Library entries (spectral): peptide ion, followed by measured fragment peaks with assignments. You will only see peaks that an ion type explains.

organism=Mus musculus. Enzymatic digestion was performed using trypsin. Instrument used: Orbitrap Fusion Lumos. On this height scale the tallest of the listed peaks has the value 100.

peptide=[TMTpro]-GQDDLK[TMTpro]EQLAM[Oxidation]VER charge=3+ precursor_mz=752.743
175.119 (55) (y1)
304.161 (12) (y2)
305.214 (22) (cleaved tag)
362.236 (12) (b1)
486.267 (11) (y4-CH4SO)
557.305 (9) (y5-CH4SO)
605.321 (28) (b3)
720.347 (44) (b4)
731.410 (100) (prec-CH4SO^3)
798.448 (23) (y7-CH4SO)
833.427 (9) (b5)
1265.736 (21) (b6)
1394.781 (10) (b7)
1472.872 (23) (y10-CH4SO)
1522.836 (25) (b8)
1587.902 (10) (y11-CH4SO)
1635.913 (12) (b9)
1706.951 (11) (b10)
Estimated confidence: 99%

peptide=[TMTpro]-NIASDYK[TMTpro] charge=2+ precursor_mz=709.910
305.214 (36) (cleaved tag)
391.262 (12) (a1)
419.256 (100) (b1)
451.319 (43) (y1)
504.345 (29) (a2)
532.341 (55) (b2)
575.382 (6) (a3)
603.378 (63) (b3)
614.382 (99) (y2)
690.409 (23) (b4)
729.408 (24) (y3)
805.435 (100) (b5)
816.440 (46) (y4)
887.478 (47) (y5)
940.500 (8) (a6)
968.497 (20) (b6)
1000.559 (24) (y6)
Estimated confidence: 99%